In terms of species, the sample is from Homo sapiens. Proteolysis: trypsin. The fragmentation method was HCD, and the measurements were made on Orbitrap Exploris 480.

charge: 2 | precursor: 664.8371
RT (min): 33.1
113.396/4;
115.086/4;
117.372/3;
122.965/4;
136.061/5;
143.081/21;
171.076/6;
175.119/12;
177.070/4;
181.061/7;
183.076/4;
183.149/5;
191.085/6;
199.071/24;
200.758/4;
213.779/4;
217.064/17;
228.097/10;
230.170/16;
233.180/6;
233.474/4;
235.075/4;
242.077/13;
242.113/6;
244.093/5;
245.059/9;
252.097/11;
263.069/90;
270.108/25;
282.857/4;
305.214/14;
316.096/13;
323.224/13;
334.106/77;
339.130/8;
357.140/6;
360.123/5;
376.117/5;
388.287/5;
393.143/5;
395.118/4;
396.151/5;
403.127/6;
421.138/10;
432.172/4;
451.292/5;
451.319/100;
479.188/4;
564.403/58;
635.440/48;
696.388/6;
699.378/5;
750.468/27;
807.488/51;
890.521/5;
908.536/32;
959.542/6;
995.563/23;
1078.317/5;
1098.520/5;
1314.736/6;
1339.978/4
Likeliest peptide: M(+15.99)DASTGDAIK(+304.21)
ID confidence: 0.99
Molecular formula: C48[13C]7H94N12[15N]2O21S | Theoretical neutral mass: 1327.6614 Da | Precursor error: -1.3 ppm | Intensity explained: 70% | Bond coverage: 8 of 9 | Protein match: Fermitin family homolog 2 (FERMT2, Q96AC1) | Location: 596-605 | Species: Homo sapiens | Precursor neutral mass: 1327.660 Da | Order taken from the database: M1-D2
Fragment ions: 451.319 = y1 +K(+304.21) | 564.403 = y2 +I | 635.440 = y3 +A | 750.468 = y4 +D | 807.488 = y5 +G | 908.536 = y6 +T | 995.563 = y7 +S | 263.069 = b2 +M(+15.99)D | 334.106 = b3 +A | 421.138 = b4 +S | 890.521 = y6-H2O | 199.071 = b2-CH4SO | 245.059 = b2-H2O | 270.108 = b3-CH4SO | 316.096 = b3-H2O | 357.140 = b4-CH4SO | 403.127 = b4-H2O | 235.075 = a2 | 393.143 = a4 | 244.093 = internal GDA | 305.214 = cleaved tag